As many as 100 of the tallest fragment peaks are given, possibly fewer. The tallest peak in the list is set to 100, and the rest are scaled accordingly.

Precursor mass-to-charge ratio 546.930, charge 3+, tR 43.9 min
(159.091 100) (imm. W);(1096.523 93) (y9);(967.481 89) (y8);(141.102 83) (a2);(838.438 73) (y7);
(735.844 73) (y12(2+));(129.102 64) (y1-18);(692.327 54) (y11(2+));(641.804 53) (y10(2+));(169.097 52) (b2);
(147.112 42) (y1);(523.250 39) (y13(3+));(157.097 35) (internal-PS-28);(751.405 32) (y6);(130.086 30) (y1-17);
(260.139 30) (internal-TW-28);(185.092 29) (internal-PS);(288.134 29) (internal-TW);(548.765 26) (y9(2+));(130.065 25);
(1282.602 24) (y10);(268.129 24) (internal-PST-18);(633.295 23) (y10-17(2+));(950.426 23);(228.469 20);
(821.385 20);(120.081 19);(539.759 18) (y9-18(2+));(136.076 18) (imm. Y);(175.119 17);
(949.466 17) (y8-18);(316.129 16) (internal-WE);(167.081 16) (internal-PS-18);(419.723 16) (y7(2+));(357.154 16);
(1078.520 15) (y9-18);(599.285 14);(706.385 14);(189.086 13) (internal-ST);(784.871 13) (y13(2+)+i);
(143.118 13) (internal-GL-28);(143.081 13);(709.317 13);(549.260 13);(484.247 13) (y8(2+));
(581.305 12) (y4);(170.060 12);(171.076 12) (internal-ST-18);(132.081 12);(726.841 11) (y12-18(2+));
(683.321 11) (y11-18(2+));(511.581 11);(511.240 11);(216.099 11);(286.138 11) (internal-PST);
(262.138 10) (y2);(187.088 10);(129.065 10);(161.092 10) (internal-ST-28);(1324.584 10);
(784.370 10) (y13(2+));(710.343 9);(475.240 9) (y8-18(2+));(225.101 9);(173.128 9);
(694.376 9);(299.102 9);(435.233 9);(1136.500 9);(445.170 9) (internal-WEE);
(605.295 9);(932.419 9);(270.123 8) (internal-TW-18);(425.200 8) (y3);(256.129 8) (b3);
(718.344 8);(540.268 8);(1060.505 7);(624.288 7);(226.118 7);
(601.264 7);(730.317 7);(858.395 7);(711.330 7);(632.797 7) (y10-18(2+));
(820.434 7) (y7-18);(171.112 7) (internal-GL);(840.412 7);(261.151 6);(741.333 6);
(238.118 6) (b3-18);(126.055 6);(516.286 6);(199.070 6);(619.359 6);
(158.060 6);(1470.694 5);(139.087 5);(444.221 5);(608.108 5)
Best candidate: APSTWEESGLRYDK, probability 0.99
PTMs: none | Calculated mass: 1637.7686 Da | Intensity explained: 74% | Cleavages seen: 12 of 13 | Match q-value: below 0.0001 | Protein: rRNA methyltransferase 3, mitochondrial (MRM3, Q9HC36) | Protein's organism: Homo sapiens | Order not shown by the fragments: G9-L10

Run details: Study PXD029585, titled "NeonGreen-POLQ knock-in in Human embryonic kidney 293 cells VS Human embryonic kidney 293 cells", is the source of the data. Sample: Homo sapiens. Conditions of this sample: strain: HEK-293T; material: nuclear extract; extract: mNeonGreen-Trap immunoprecipitation. The peptides come from proteins digested with trypsin. Recorded with HCD fragmentation (instrument: Orbitrap Exploris 480).